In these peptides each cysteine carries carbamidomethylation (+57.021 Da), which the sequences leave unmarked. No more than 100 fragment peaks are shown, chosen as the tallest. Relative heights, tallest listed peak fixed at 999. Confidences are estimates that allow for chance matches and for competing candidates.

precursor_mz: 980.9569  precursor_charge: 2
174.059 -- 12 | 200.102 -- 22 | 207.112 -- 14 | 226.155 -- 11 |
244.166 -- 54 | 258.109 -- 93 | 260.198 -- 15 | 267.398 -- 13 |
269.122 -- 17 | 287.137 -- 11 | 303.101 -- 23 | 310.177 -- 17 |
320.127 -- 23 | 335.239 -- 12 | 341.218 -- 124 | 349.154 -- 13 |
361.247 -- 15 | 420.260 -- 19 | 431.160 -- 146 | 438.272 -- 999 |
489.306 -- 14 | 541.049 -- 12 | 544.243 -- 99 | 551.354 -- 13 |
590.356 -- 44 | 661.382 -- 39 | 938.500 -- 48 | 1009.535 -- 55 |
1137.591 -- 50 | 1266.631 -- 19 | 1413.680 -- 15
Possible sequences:
1. AQSFNM[Oxidation]EQANYATQTLK (prob. 0.99)
Modified residues: oxidation on M6
Matched intensity: 18%
Backbone bonds with an ion: 12 of 16
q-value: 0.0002
Order taken from the database: A1-Q2, F4-N5, N10-Y11, L16-K17
Fragment matches: 200.102: b2, 260.198: y2, 269.122: b3-H2O, 287.137: b3, 361.247: y3, 489.306: y4, 590.356: y5, 661.382: y6, 938.500: y8, 1009.535: y9, 1137.591: y10, 1266.631: y11, 1413.680: y12

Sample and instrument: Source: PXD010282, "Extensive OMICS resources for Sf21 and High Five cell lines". Species listed for the study: Spodoptera frugiperda and Trichoplusia ni. The sample: strain: High Five; material: cells; extract: tryptic peptides, high pH reversed-phase prefractionated; method: MaxQuant Andromeda peak list, HCD FTMS. The proteins had been digested by trypsin. Note that fragments of known charge are reported as if singly charged.